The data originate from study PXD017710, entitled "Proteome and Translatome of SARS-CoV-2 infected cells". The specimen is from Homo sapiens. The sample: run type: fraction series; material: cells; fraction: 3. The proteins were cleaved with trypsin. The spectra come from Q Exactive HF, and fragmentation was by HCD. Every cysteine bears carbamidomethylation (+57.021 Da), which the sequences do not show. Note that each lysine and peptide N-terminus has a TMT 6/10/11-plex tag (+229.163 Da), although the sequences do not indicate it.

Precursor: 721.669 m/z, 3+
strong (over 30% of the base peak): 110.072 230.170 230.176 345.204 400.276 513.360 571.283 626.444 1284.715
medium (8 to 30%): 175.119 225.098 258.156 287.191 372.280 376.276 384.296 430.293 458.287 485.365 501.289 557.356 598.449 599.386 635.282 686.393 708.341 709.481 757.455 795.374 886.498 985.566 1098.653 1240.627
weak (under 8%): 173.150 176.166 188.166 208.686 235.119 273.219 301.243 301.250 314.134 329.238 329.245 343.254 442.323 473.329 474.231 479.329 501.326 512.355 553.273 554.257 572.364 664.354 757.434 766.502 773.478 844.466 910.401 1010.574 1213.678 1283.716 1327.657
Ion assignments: y5-CH4SO+ at 571.283, H immonium at 110.072, b3+ at 513.360, cleaved tag at 230.170, b2+ at 400.276, b4+ at 626.444, y2-CH4SO+ at 258.156, y5+ at 635.282, a2+ at 372.280, y1+ at 175.119, a4+ at 598.449, b10-CH4SO+ at 1240.627, y7-CH4SO+ at 795.374, a3+ at 485.365, b1+ at 287.191, b5-CH4SO+ at 709.481, y6-CH4SO+ at 708.341, b11-CH4SO+ at 1327.657, y4-CH4SO+ at 474.231, y8-CH4SO+ at 910.401, b8-CH4SO+ at 1010.574, int PSE at 314.134, b5+ at 773.478, b6-CH4SO+ at 766.502
Hits:
1. GIIIM(ox)GEDDDSHPSEM(ox)R	0.90
Elemental formula: C85[13C]4H144N23[15N]O34S2; Matched intensity: 58%; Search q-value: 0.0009; Neutral mass: 2161.985 Da